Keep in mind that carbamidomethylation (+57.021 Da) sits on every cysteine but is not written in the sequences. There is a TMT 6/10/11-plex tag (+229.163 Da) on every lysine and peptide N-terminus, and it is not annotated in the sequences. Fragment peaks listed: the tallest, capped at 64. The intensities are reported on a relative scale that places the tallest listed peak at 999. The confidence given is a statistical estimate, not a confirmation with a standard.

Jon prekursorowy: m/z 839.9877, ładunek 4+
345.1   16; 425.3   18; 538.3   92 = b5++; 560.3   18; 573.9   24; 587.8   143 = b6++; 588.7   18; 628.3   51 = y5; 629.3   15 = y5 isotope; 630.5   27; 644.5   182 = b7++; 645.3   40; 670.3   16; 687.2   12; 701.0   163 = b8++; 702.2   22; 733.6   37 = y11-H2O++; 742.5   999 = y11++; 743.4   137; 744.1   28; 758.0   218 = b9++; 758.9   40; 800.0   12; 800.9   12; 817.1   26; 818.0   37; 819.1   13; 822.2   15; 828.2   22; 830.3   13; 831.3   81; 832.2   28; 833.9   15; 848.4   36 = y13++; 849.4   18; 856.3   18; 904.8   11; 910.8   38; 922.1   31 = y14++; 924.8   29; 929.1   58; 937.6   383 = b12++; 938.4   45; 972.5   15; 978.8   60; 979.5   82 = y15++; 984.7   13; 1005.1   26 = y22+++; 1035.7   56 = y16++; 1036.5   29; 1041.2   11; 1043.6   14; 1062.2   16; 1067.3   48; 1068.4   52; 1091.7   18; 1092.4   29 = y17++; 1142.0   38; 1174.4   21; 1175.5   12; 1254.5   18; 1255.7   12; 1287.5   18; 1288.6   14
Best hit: DKFPEVIINFPDPAQKSDIVQLR (0.99)
Modified residues: only the fixed ones
Chemical formula: C146[13C]12H253N34[15N]3O42
Calculated monoisotopic mass: 3355.9112 Da
Intensity explained: 66%
Species: Homo sapiens

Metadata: Organism of origin: Homo sapiens. Recorded for this sample: material: cultured cells (cell lysate); medium: RPMI with 10% FBS. Protease for the digest: trypsin. Fragmentation was carried out by CID, with Orbitrap Fusion Lumos as the instrument. MS2 resolution: low (0.5 m/z tolerance).